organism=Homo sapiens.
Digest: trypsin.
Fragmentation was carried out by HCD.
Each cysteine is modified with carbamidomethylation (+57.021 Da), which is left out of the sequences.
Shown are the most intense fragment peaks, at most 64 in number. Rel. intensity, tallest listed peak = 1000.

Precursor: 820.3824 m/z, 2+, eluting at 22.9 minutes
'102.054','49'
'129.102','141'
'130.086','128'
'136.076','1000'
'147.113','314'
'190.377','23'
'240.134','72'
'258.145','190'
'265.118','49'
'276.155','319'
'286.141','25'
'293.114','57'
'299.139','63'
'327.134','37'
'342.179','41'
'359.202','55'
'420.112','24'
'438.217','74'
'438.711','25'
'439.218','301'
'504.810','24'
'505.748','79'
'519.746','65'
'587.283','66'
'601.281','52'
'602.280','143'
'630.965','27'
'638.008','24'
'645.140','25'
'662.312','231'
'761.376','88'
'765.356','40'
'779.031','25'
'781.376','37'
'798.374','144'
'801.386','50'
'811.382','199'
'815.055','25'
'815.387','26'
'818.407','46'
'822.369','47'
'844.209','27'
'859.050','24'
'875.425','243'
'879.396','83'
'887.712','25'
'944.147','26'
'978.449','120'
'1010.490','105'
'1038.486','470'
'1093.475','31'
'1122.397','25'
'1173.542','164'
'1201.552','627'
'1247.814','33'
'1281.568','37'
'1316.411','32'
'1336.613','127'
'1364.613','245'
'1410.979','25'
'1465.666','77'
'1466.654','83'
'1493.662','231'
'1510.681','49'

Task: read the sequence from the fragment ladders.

Converting the precursor at m/z 820.3824 (2+) to neutral mass gives 1638.750 Da.

y ladder as read from the C-terminus, with water plus a proton (19.018) as the base:
y1 147.113: +128.095 = K
y2 276.155: +129.042 = E
y3 439.218: +163.063 = Y
y4 602.280: +163.062 = Y
y5 765.356: +163.076 = Y
y6 822.369: +57.013 = G
y7 879.396: +57.027 = G
y8 978.449: +99.053 = V
y9 1093.475: +115.026 = D
y11 1281.568: +188.093 = perhaps S + T (order unknown)
What remains between the final y ion and the whole peptide (MH+)? 358.19 = a gap, not read here

From a start of one proton (1.007), the b ions read from the N-terminal end:
b? 359.202: +358.195 = a gap, not read here
b? 662.312: +303.110 = a gap, not read here
b? 761.376: +99.064 = V
b? 818.407: +57.031 = G
b? 875.425: +57.018 = G
b? 1038.486: +163.061 = Y
b? 1201.552: +163.066 = Y
b? 1364.613: +163.061 = Y
b? 1493.662: +129.049 = E
Delta (MH+ - H2O - last b): 128.08 = K

These steps get as far as <358.195><188.093>DVGGYYYEK, leaving the gaps open.

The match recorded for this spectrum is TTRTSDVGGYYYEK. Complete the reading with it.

358.195: TTR, 358.196 by calculation
188.093: TS, 188.080 by calculation
The whole peptide comes to 1638.753 Da, against 1638.750 measured.

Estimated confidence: 0.99
Fragment annotation:
- E immonium, 102.054
- y1-H2O, 129.102
- y1-NH3, 130.086
- Y immonium, 136.076
- y1, 147.113
- y2-H2O, 258.145
- int(YE-CO), 265.118
- y2, 276.155
- int(YE), 293.114
- int(YY-CO), 299.139
- int(YY), 327.134
- b3-NH3, 342.179
- b3, 359.202
- b9++, 438.217
- y3, 439.218
- b10++, 519.746
- b11++, 601.281
- y4, 602.280
- b6, 662.312
- b7, 761.376
- y5, 765.356
- b8-NH3, 801.386
- prec-H2O++, 811.382
- b8, 818.407
- y6, 822.369
- b9, 875.425
- y7, 879.396
- y8, 978.449
- a10, 1010.490
- b10, 1038.486
- y9, 1093.475
- b11, 1201.552
- y11, 1281.568
- a12, 1336.613
- b12, 1364.613
- a13, 1465.666
- b13, 1493.662